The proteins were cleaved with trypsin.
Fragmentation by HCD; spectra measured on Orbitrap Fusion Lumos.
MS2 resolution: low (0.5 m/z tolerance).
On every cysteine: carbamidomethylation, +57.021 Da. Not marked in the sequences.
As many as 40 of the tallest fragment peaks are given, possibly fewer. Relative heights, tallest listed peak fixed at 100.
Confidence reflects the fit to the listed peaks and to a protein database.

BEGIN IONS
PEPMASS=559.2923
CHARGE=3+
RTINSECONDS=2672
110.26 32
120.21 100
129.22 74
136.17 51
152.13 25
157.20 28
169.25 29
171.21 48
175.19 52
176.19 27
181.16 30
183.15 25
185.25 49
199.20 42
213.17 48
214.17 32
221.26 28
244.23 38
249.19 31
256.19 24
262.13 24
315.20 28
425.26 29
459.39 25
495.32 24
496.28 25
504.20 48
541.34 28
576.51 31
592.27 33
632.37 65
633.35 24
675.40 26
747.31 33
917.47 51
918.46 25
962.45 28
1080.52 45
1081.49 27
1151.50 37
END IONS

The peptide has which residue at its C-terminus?
Arginine [R].

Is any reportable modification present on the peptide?
No modifications to list.

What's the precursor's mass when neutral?
Evaluating 3 × (m/z − 1.00728) gives 1674.855 Da.

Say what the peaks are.
175.19  y1 +R
504.20  y5
632.37  y6 +K
747.31  y7 +D
917.47  y9 +GL
459.39  y9++
1080.52  y10 +Y
1151.50  y11 +A
576.51  y11++
199.20  b2 +PT
171.21  a2 or b4++
136.17  imm. Y
633.35  y6 isotope
918.46  y9 isotope
1081.49  y10 isotope

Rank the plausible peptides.
PTAAALAYGLDKGTGNR (very likely, 90%)

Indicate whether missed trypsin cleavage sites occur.
The chain stayed uncut after K12, which makes 1.

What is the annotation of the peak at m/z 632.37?
Peak m/z 632.37 -> y6: the last 6 residues (KGTGNR), charge 1+.